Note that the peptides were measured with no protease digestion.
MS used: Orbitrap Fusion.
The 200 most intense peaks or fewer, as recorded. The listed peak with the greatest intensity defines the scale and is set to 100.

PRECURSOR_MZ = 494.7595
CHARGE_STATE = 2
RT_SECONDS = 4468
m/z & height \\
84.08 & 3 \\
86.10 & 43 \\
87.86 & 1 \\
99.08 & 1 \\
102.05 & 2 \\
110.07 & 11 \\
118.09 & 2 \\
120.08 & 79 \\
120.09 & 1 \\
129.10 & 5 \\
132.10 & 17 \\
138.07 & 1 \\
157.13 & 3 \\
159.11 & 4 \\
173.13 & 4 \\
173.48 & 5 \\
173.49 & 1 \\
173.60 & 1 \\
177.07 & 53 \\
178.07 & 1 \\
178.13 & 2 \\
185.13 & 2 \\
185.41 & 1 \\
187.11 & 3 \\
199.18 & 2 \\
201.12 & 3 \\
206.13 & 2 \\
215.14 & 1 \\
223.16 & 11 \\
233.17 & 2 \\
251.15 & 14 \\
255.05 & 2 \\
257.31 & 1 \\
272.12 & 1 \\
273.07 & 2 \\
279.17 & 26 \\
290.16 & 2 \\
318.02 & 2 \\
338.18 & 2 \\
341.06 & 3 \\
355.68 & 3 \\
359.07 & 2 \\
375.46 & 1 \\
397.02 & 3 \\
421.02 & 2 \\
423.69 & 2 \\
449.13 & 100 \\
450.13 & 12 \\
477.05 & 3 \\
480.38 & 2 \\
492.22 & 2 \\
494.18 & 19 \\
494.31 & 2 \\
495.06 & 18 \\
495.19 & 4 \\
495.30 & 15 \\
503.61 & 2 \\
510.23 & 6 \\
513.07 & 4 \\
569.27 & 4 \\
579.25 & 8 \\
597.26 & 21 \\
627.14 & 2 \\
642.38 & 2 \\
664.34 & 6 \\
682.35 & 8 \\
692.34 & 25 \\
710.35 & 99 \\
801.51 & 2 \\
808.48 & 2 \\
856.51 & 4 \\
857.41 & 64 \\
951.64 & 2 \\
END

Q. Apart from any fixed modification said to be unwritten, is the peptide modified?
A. No, there is none to report.

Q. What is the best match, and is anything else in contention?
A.
- HLSGDSLFL [99%]

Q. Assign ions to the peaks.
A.
* 710.35 = b7
* 120.08 = imm(F)
* 857.41 = b8
* 86.10 = imm(L/I)
* 279.17 = y2
* 692.34 = b7-H2O
* 597.26 = b6
* 132.10 = y1
* 251.15 = b2
* 110.07 = imm(H)
* 223.16 = a2
* 682.35 = a7
* 579.25 = b6-H2O
* 510.23 = b5
* 173.13 = int LS-CO
* 569.27 = a6
* 201.12 = int LS
* 355.68 = b7^2
* 338.18 = b3
* 492.22 = b5-H2O

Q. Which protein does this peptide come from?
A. Endoplasmic reticulum mannosyl-oligosaccharide 1,2-alpha-mannosidase (MAN1B1, Q9UKM7), residues 344 to 352.

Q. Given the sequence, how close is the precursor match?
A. theoretical_mz=494.7585; error=+1.9 ppm.

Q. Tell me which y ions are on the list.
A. y1 and y2.